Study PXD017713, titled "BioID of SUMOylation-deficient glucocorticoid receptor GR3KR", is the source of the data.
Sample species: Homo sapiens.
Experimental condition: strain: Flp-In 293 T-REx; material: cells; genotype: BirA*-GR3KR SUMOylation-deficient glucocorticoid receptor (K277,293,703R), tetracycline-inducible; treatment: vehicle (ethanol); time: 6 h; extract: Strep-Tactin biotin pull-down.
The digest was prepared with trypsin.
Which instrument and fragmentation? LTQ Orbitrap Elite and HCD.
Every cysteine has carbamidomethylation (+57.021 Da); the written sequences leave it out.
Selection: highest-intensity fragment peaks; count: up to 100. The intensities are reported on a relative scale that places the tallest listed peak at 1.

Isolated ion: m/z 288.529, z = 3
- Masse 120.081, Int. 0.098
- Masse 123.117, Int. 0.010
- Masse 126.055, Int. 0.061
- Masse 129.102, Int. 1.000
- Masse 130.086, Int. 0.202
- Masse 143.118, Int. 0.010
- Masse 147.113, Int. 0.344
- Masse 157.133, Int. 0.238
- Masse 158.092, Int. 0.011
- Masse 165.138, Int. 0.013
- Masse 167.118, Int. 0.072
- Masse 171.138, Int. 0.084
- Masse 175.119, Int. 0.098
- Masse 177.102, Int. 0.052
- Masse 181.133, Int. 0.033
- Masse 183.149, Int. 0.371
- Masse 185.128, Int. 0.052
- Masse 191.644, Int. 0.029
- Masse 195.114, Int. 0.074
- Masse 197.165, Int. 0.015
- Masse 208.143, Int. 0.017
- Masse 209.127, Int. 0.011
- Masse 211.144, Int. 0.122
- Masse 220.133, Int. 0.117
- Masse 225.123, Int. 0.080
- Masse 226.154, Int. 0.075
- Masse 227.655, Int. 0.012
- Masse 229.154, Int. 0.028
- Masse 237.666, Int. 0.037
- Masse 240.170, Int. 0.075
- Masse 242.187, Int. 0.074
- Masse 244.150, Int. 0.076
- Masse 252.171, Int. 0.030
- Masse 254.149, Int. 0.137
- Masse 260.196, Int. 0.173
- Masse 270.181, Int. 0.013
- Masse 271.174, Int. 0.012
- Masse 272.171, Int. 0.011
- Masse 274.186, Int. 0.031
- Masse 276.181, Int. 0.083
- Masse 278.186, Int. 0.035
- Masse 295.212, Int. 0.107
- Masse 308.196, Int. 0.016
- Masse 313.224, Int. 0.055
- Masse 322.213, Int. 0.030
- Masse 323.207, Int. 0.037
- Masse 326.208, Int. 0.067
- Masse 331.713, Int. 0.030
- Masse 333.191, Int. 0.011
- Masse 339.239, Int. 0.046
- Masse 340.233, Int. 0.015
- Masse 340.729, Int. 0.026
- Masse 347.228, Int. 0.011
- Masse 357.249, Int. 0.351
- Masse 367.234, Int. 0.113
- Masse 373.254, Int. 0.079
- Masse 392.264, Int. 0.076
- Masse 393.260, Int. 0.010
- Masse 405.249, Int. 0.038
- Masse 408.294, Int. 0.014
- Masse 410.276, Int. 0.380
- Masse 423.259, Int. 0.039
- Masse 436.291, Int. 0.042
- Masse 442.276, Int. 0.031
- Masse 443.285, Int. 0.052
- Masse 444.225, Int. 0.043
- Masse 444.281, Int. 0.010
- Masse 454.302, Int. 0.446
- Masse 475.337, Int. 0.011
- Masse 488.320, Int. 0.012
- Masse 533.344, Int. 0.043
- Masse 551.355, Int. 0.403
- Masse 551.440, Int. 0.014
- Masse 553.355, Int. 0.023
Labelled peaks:
129.102 → y1-H2O
130.086 → y1-NH3
147.113 → y1
157.133 → a2
167.118 → b2-H2O
183.149 → int(PI-CO)
185.128 → b2
195.114 → int(PP)
211.144 → int(PI)
226.154 → int(KP)
227.655 → y4^2
242.187 → y2-H2O
260.196 → y2
276.181 → y5^2
295.212 → b3-H2O
308.196 → int(PPI)
313.224 → b3
323.207 → int(KPP)
331.713 → y6-NH3^2
339.239 → y3-H2O
340.233 → y6^2
357.249 → y3
392.264 → b4-H2O
405.249 → int(PPPI)
410.276 → b4
436.291 → y4-H2O
454.302 → y4
551.355 → y5
Best hit: ALKPPPIK
Reliability: secure
Runners-up: -
Chemical formula: C42H74N10O9
Theoretical neutral mass: 862.5640 Da
Source protein: X-ray repair cross-complementing protein 6 (XRCC6, P12956)
Location: 280-287
Measured neutral mass: 862.565 Da